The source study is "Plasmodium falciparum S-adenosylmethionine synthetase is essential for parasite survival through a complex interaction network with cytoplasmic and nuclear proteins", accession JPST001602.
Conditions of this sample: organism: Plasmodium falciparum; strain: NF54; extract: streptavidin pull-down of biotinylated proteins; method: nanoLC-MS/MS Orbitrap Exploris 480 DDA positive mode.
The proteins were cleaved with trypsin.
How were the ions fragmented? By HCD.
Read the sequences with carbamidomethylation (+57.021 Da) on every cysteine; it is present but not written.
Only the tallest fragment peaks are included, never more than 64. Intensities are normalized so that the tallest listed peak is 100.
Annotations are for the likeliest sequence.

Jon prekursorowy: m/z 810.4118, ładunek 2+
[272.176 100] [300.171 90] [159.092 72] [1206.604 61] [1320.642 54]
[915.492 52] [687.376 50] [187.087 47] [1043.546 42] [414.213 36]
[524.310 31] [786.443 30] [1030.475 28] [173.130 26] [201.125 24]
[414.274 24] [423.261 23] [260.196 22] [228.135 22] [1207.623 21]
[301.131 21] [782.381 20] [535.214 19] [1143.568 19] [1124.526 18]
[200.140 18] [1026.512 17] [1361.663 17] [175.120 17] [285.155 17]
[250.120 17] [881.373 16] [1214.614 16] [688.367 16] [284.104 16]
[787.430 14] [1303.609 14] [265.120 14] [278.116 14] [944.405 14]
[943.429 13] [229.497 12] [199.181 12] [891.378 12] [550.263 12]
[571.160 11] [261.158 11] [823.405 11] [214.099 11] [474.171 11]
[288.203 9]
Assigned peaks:
260.20: y2 +LK
423.26: y3 +Y
524.31: y4 +T
687.38: y5 +Y
786.44: y6 +V
915.49: y7 +E
1043.55: y8 +Q
1206.60: y9 +Y
1320.64: y10 +N
300.17: b2 +LW
414.21: b3 +N
1026.51: y8-NH3
1303.61: y10-NH3
272.18: a2
250.12: NY-CO internal
265.12: YT internal
278.12: NY internal
301.13: WN internal
535.21: NYQE internal
159.09: imm W
Rank 1: LWNYQEVYTYLK, confident, 99%
Precursor mass error: +3.6 ppm
Bond coverage: 9 of 11
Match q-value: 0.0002
Neutral mass: 1618.809 Da